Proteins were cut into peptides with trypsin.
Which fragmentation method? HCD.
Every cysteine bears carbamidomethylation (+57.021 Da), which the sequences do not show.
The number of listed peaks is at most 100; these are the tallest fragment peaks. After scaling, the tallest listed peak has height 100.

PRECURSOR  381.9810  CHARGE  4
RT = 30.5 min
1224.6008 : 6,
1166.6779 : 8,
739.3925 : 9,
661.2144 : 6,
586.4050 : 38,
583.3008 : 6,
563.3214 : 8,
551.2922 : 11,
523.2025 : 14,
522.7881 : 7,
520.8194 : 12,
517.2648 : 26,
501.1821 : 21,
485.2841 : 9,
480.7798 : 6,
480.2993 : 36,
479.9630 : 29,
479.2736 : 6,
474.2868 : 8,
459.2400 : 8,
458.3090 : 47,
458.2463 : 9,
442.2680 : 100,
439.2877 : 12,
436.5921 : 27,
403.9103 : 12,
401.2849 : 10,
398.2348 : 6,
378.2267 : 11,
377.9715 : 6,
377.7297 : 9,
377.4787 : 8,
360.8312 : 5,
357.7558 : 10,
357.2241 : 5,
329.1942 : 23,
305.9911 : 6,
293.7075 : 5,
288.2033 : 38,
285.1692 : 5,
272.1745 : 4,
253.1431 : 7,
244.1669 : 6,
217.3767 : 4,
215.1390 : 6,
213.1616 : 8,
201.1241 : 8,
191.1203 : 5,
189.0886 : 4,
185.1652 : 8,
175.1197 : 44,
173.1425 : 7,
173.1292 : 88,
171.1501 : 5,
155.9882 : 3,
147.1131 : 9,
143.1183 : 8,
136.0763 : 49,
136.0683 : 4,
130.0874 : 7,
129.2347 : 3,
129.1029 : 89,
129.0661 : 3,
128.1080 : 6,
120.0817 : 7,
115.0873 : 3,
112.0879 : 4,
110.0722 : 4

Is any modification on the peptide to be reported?
Nope.

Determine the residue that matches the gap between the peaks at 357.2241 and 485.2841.
The peaks are 128.0600 apart, matching glutamine (Q) with residue mass 128.0586.

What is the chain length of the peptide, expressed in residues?
A total of 12 residues.

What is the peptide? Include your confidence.
SIRQYYKKGIIR
P(correct): 0.99
Next best: none in contention

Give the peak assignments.
442.2680	y10^3+
173.1292	a2
136.0763	imm(Y)
458.3090	y4
175.1197	y1
586.4050	y5
288.2033	y2
480.2993	y11^3+ isotope
479.9630	y11^3+
439.2877	y7^2+
520.8194	y8^2+
357.7558	y6^2+
401.2849	y3
377.7297	p-NH3^4+
485.2841	b4
377.4787	p-H2O^4+
201.1241	b2
293.7075	y5^2+
357.2241	b3
285.1692	int. RQ
112.0879	imm(R-NH3)

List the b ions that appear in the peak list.
b2, b3 and b4.

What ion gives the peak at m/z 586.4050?
The ion observed at m/z 586.4050 is y5. It represents the last 5 residues (KGIIR), charge 1+.